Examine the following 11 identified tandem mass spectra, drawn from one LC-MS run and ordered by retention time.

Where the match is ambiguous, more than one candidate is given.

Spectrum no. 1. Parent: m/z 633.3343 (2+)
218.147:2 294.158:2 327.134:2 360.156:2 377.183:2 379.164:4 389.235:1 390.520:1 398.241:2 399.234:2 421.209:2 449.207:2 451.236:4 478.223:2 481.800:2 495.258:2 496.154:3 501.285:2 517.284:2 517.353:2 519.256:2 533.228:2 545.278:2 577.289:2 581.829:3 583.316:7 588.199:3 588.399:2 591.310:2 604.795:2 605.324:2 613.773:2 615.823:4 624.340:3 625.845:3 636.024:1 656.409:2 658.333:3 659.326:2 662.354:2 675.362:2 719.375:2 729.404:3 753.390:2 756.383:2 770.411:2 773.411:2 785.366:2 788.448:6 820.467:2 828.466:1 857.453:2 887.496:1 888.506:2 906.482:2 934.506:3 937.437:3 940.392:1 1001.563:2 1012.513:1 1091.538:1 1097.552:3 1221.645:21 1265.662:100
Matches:
  TYNVLASEGRR (good, 90%)
Labelled peaks: 1265.662 parent | 788.448 y7 | 379.164 b3 | 624.340 parent-H2O(2+) | 658.333 y6-NH3 | 675.362 y6 | 501.285 y9(2+) | 517.284 y4 | 662.354 b6 | 591.310 b5 | 478.223 b4 | 1001.563 y9 | 887.496 y8 | 1091.538 b10

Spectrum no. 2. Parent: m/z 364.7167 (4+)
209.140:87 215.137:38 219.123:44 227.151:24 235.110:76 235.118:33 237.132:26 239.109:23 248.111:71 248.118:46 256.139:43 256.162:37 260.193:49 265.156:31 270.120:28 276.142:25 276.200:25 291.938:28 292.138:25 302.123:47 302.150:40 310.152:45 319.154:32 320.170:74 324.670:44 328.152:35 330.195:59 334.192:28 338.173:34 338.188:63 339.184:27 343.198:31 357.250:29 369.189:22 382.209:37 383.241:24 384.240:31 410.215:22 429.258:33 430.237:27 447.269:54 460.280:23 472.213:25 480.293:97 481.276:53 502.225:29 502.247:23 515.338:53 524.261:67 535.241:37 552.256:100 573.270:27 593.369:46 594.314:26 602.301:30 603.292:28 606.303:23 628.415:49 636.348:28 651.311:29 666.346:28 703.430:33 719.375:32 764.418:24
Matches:
  VTHAQNLVLPHVK (good, 90%)
Labelled peaks: 480.293 y4 | 320.170 b3-H2O | 338.188 b3 | 593.369 y5 | 651.311 b6 | 383.241 y3 | 764.418 b7

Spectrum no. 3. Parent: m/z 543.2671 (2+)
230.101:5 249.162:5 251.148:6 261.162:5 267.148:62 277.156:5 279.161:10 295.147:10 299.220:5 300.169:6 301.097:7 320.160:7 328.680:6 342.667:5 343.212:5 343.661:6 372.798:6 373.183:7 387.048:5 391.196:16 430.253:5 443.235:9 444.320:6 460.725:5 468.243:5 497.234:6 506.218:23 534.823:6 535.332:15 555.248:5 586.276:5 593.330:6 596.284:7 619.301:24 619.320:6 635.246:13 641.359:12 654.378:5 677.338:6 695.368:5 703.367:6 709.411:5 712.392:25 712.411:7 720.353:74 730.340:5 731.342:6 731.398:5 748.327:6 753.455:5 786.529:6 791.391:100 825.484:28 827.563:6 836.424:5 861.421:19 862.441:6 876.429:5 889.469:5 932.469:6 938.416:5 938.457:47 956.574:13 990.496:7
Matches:
  FFATLDTDR (firm, 99%)
Labelled peaks: 791.391 y7 | 720.353 y6 | 267.148 a2 | 938.457 y8 | 619.301 y5 | 506.218 y4 | 391.196 y3 | 295.147 b2 | 373.183 y3-H2O | 320.160 int(FAT) | 677.338 b6-H2O | 460.725 y8-H2O(2+)
Probable co-eluting peptide: KGGGEIVALLK, 2+, precursor 542.84. Ions: 300.169 b4 | 444.320 y4 | 641.359 b7 | 825.484 b9 | 956.574 y10

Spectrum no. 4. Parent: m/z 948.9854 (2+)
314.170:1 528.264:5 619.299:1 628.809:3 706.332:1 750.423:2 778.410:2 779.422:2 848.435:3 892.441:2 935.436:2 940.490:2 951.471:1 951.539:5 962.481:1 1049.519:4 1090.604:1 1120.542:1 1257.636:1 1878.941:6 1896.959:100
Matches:
  LAEVDLHAIQTSGNC[+57.0215]IR (good, 90%)
Labelled peaks: 1896.959 parent | 528.264 b5 | 628.809 y11(2+) | 935.436 y8 | 892.441 y16(2+) | 778.410 b7 | 619.299 y5 | 706.332 y6 | 314.170 b3 | 1090.604 b10

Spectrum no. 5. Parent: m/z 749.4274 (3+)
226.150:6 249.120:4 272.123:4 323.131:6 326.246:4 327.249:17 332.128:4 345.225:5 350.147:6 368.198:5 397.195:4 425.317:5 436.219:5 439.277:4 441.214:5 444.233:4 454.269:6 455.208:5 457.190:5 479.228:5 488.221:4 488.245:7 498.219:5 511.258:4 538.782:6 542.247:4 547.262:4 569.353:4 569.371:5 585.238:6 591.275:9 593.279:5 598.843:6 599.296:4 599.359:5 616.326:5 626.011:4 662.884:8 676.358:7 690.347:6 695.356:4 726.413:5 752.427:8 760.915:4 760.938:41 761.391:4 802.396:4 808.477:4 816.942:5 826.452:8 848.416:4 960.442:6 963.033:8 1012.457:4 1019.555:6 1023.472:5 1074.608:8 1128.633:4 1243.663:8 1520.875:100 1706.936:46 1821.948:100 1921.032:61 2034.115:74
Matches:
  VLLVDGEPVGAINRVPASGQVR (good, 90%)
Labelled peaks: 1520.875 y15 | 1821.948 y18 | 2034.115 y20 | 1921.032 y19 | 1706.936 y17 | 760.938 y15(2+) | 662.884 y13(2+) | 752.427 y15-NH3(2+) | 598.843 y11(2+) | 425.317 b4 | 441.214 int(PASGQ) | 816.942 y16-NH3(2+) | 726.413 b7 | 272.123 int(VDG) | 326.246 b3

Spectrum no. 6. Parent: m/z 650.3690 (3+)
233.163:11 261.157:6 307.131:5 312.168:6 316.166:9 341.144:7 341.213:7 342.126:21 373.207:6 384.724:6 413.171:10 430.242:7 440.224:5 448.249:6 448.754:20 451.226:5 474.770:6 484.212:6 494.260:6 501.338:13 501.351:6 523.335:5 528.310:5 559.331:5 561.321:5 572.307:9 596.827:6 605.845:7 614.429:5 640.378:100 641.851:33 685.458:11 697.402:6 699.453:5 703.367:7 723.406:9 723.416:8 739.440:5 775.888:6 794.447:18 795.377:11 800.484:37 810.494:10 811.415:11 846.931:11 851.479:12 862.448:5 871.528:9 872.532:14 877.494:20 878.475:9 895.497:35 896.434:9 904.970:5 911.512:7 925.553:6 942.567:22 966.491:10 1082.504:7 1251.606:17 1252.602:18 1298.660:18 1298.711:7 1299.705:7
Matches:
  ARPVVAEATPFAVPITPGR (good, 90%)
Labelled peaks: 640.378 y6 | 895.497 b9 | 877.494 b9-H2O | 794.447 b8 | 810.494 y8 | 878.475 b9-NH3 | 316.166 int(PFA) | 723.416 b7 | 430.242 y4 | 448.249 b9(2+) | 596.827 b12-H2O(2+) | 312.168 y3-NH3 | 739.440 y7 | 523.335 b5
Probable co-eluting peptide: QTEAADALLAAVK, 2+, precursor 650.86. Ions: 501.338 y5 | 685.458 y7 | 800.484 y8 | 871.528 y9 | 942.567 y10

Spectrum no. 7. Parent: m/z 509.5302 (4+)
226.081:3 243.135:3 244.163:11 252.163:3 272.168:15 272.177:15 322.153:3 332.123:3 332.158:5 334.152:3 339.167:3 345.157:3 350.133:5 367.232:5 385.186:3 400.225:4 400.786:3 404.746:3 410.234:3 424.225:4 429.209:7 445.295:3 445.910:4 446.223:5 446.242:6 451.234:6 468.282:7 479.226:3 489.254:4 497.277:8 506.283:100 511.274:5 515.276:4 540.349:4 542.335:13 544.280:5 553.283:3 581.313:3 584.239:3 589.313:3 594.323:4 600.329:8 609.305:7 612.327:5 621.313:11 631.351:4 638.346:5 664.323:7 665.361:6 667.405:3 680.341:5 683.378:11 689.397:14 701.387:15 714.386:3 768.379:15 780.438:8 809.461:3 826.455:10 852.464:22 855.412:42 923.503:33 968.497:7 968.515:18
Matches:
  AALTDKTPLGVISFDPHPR (good, 90%)
Labelled peaks: 506.283 y4 | 855.412 y7 | 701.387 b7 | 272.168 y2 | 768.379 y6 | 683.378 b7-H2O | 621.313 y5 | 600.329 b6 | 968.497 y8 | 367.232 int(PLGV) | 446.223 int(TDKT) | 350.133 int(SFD) | 489.254 y4-NH3 | 332.123 int(SFD-H2O)

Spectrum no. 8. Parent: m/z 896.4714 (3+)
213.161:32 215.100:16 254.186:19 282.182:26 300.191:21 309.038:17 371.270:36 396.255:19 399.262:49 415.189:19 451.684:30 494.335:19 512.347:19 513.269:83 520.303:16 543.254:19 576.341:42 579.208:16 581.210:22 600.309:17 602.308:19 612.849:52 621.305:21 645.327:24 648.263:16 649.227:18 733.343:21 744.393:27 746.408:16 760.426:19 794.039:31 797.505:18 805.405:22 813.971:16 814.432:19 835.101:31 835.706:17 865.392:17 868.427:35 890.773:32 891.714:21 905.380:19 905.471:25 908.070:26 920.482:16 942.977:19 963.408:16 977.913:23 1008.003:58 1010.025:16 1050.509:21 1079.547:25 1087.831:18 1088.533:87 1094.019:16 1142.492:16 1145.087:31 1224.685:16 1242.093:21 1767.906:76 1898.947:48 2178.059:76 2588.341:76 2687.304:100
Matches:
  VSLVIYNMGEPNTVMNQVLQGKPR (good, 90%)
Labelled peaks: 1088.533 y19(2+) | 1767.906 y16 | 2588.341 y23 | 399.262 b4 | 1898.947 y17 | 1145.087 y20(2+) | 282.182 b3-H2O | 1079.547 y19-H2O(2+) | 300.191 b3 | 494.335 b5-H2O | 512.347 b5 | 797.505 y7 | 520.303 y9(2+) | 920.482 b8

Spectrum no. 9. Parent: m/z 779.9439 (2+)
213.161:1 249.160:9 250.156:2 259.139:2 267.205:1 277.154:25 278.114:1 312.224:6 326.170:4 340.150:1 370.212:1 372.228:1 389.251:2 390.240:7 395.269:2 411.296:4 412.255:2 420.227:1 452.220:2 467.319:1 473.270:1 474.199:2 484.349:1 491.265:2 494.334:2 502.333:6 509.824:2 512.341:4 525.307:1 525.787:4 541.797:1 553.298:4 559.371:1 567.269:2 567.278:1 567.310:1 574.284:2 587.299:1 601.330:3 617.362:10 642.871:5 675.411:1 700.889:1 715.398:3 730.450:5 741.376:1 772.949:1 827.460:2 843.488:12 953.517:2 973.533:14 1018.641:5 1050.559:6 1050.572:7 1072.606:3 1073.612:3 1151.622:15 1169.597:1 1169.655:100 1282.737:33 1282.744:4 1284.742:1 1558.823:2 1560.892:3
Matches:
  LYLPVENIDLLTR (firm, 99%)
Labelled peaks: 1169.655 y10 | 1282.737 y11 | 277.154 b2 | 1151.622 y10-H2O | 973.533 y8 | 617.362 y5 | 249.160 a2 | 390.240 b3 | 502.333 y4 | 730.450 y6 | 553.298 int(PVENI) | 326.170 int(PVE) | 1073.612 y9 13C | 1072.606 y9 | 715.398 b6 | 259.139 y2-NH3 | 389.251 y3 | 827.460 y7-NH3 | 372.228 b3-H2O

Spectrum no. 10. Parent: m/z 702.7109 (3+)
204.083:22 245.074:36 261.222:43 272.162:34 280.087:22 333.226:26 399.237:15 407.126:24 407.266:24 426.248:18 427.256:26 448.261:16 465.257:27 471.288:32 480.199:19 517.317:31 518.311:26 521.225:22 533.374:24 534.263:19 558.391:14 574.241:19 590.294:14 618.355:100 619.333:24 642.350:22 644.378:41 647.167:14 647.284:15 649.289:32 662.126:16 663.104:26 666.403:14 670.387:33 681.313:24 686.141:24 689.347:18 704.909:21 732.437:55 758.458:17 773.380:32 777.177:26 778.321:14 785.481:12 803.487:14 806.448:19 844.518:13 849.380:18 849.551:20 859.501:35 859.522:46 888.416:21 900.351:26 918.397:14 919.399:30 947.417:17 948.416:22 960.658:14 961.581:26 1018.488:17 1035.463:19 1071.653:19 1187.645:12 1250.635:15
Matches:
  EDLYDAAASVLVGALTTAVAR (good, 90%)
Labelled peaks: 618.355 y6 | 245.074 b2 | 859.501 y9 | 517.317 y5 | 521.225 b4 | 1071.653 y11 | 1035.463 b10 | 399.237 y4-NH3 | 778.321 b7 | 918.397 b9-H2O

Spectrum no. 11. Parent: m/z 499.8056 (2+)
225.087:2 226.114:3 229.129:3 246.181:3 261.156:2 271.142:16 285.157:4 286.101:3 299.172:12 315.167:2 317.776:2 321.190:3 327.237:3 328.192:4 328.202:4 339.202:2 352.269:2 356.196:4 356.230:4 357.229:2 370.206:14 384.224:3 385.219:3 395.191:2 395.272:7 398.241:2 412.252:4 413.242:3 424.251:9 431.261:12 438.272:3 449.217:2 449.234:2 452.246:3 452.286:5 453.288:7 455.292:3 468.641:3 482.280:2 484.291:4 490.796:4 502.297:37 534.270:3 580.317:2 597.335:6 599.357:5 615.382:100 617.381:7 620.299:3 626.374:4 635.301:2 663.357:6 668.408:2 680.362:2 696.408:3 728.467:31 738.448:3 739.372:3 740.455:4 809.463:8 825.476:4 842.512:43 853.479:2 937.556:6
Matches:
  GVNILANAVK (firm, 99%)
Labelled peaks: 615.382 y6 | 842.512 y8 | 502.297 y5 | 728.467 y7 | 271.142 b3 | 370.206 int(LANA) | 431.261 y4 | 299.172 int(LAN) | 490.796 parent-H2O(2+) | 356.196 int(ANAV) | 285.157 int(NAV) | 825.476 y8-NH3 | 356.230 a4 | 413.242 y8-NH3(2+) | 246.181 y2 | 384.224 b4

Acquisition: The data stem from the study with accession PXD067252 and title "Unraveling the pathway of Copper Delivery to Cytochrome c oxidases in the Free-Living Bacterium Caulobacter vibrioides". This one is from Caulobacter vibrioides NA1000. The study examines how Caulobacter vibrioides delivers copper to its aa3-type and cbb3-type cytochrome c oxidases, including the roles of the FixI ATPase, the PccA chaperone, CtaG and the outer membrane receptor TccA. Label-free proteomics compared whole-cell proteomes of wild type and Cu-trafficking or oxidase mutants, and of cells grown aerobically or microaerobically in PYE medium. Conditions of this sample: strain: NA1000; material: whole cells. Cleaved with trypsin. Tandem mass spectra were obtained on timsTOF Pro.